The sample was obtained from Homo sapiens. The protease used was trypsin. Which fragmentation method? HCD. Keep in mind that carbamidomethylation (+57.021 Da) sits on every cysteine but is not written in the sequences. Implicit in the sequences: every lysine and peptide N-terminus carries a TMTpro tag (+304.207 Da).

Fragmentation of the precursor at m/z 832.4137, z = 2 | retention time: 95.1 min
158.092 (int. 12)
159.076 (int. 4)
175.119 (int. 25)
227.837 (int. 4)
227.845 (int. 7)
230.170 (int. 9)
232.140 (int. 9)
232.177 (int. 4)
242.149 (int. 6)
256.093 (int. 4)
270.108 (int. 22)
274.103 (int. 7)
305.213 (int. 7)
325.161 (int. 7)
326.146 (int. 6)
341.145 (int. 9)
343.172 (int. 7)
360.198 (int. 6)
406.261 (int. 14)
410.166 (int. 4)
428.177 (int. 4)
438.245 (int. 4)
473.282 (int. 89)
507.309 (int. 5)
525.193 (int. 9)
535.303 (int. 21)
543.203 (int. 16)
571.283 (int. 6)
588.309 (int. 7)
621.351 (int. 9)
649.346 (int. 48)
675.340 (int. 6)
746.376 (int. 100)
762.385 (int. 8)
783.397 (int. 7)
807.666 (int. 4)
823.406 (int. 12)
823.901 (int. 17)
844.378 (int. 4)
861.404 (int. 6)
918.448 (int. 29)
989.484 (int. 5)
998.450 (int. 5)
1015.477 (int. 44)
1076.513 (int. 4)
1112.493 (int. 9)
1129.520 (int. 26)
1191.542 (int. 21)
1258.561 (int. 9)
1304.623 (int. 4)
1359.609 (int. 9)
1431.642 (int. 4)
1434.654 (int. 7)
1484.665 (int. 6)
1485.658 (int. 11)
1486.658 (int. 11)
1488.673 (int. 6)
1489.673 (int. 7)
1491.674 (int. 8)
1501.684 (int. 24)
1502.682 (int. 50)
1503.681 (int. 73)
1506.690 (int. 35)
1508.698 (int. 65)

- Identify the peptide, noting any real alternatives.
  - TENPGDASDLQGR - 0.99

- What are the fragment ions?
  175.119 = y1 +R; 232.140 = y2 +G; 360.198 = y3 +Q; 473.282 = y4 +L; 588.309 = y5 +D; 675.340 = y6 +S; 746.376 = y7 +A; 861.404 = y8 +D; 1015.477 = y10 +PG; 1129.520 = y11 +N; 1258.561 = y12 +E; 406.261 = b1 +T; 535.303 = b2 +E; 649.346 = b3 +N; 918.448 = b6 +PGD; 989.484 = b7 +A; 1076.513 = b8 +S; 1191.542 = b9 +D; 1304.623 = b10 +L; 158.092 = y1-NH3; 343.172 = y3-NH3; 571.283 = y5-NH3; 844.378 = y8-NH3; 998.450 = y10-NH3; 1112.493 = y11-NH3; 507.309 = a2; 621.351 = a3; 823.406 = prec-H2O 2+; 823.901 = prec-NH3 2+; 159.076 = int AS; 242.149 = int LQ; 256.093 = int DAS-H2O; 270.108 = int PGD; 274.103 = int DAS; 341.145 = int ENP; 428.177 = int PGDAS; 543.203 = int PGDASD; 305.213 = tag ion

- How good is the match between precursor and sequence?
  m/z calculated: 832.4140. Resulting error: -0.3 ppm.

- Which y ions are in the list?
  y1, y2, y3, y4, y5, y6, y7, y8, y10, y11 and y12.

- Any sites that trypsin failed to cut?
  Missed cleavages: none.

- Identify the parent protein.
  Periplakin (PPL, O60437), residues 493 to 505.